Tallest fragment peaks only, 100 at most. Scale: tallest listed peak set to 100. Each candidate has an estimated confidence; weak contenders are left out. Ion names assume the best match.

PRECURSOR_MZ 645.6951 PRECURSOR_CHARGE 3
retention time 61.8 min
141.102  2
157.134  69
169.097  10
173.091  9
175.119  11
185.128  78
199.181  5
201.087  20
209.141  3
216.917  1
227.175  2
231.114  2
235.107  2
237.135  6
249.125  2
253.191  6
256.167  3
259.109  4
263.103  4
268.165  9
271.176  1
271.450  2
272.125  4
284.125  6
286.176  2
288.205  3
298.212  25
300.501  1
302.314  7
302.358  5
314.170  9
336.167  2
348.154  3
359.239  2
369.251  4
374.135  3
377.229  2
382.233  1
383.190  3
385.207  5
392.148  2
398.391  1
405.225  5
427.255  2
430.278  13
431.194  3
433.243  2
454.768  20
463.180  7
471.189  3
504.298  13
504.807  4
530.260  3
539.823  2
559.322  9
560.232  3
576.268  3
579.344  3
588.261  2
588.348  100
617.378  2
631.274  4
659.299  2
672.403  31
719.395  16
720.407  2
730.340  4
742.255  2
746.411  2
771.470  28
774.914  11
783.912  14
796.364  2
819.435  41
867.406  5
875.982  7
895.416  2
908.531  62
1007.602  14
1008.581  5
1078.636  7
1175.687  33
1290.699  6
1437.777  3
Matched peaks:
175.12  y1
288.21  y2
359.24  y3
430.28  y4
559.32  y5
672.40  y6
771.47  y7
908.53  y8
454.77  y8²⁺
1007.60  y9
504.30  y9²⁺
1078.64  y10
539.82  y10²⁺
1175.69  y11
588.35  y11²⁺
1437.78  y13
719.40  y13²⁺
783.91  y14²⁺
819.44  y15²⁺
875.98  y16²⁺
185.13  b2
298.21  b3
369.25  b4
271.18  y2-NH3
377.23  y7-H2O²⁺
579.34  y11-H2O²⁺
774.91  y14-H2O²⁺
157.13  a2
141.10  int(PA-CO)
169.10  int(PA)
173.09  int(AE-CO)
199.18  int(LI-CO)
201.09  int(AE)
209.14  int(VH-CO)
227.18  int(LI)
235.11  int(FD-CO)
237.14  int(VH)
256.17  int(AAL)
263.10  int(FD)
268.17  int(PAV)
272.13  int(EAA)
284.13  int(DPA)
314.17  int(IAE)
348.15  int(AEF)
374.14  int(EFD-H2O)
383.19  int(DPAV)
385.21  int(LEAA)
392.15  int(EFD)
405.23  int(PAVH)
427.26  int(LIAE)
431.19  int(FDPA)
463.18  int(AEFD)
617.38  int(PAVHVL)
Interpretation: ALIAEFDPAVHVLEAALR
Match confidence: 99%
Mods: none
Formula: C89H143N23O25
Calculated monoisotopic mass: 1934.0625 Da
Error: +0.5 ppm
Matched intensity: 89%

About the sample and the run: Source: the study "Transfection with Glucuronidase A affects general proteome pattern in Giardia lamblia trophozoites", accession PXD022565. The sample was taken from Giardia duodenalis assemblage B. Sample conditions: strain: WBC6; material: trophozoites; genotype: wild type (untransfected); medium: modified TYI-S-33. The enzyme used for digestion was trypsin. Peptides were fragmented with HCD and the spectra were recorded on Q Exactive HF.